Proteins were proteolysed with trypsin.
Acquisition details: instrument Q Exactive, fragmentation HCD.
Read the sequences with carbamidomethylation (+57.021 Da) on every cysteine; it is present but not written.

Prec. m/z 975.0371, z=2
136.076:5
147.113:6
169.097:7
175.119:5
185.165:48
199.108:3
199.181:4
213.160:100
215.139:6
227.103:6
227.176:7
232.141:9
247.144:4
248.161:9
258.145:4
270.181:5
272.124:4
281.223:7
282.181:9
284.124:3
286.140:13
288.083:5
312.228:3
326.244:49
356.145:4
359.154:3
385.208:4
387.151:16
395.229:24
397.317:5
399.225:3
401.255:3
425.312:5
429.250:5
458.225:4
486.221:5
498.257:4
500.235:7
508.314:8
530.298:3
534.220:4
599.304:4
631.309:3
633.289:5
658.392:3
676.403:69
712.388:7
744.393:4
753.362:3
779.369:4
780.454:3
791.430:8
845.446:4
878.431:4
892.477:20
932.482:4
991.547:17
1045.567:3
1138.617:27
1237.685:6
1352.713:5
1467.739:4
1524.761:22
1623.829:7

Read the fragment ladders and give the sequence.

The precursor ion at m/z 975.0371 carries charge 2+, so its neutral mass is 1948.060 Da.

The y ladder begins at 19.018 (water plus a proton) and is read from the C-terminus:
y1 147.113: +128.095 = K
y2 248.161: +101.048 = T
y3 395.229: +147.068 = F
y4 508.314: +113.085 = L/I
y6 676.403: +168.089 = a gap that may be A + P (this step gives no order)
y7 791.430: +115.027 = perhaps D
y8 892.477: +101.047 = T
y9 991.547: +99.070 = V
y10 1138.617: +147.070 = F
y11 1237.685: +99.068 = V
y12 1352.713: +115.028 = D
y13 1467.739: +115.026 = D
y14 1524.761: +57.022 = G
y15 1623.829: +99.068 = V
Last y ion to MH+: 325.24 = residues not identified by this step

b series, N-terminal residue first, counted from a proton (1.007):
b2 213.160: +212.153 = a gap that may be L/I + V (this step gives no order)
b3 326.244: +113.084 = L/I
b4 425.312: +99.068 = V
b(n) 712.388: +287.076 = residues not identified by this step

From these steps alone: [212.153]LVGDDVFVT[115.027][168.089]LFTK. L stands for leucine or isoleucine, which have the same mass.

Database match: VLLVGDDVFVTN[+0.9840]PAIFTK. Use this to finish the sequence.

Gap 212.153 -> VL (212.152)
Gap 115.027 -> N[+0.9840] (115.027)
Gap 168.089 -> PA (168.090)
The peptide's calculated mass is 1948.056 Da.

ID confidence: 99%
What each peak is:
213.160	b2
676.403	y6
326.244	b3
185.165	a2
1138.617	y10
395.229	y3
1524.761	y14
892.477	y8
991.547	y9
387.151	int. VGDD
248.161	y2
282.181	int. PAI
791.430	y7
508.314	y4
169.097	int. PA
227.176	int. LL
712.388	b7
1623.829	y15
147.113	y1
1237.685	y11
429.250	int. PAIF
425.312	b4
1352.713	y12
397.317	a4
288.083	int. GDD
270.181	int. LVG
385.208	int. LVGD
1467.739	y13
247.144	int. VF
272.124	int. VGD
199.181	int. LL-CO
658.392	y6-H2O
284.124	int. N[+0.9840]PA
530.298	int. PAIFT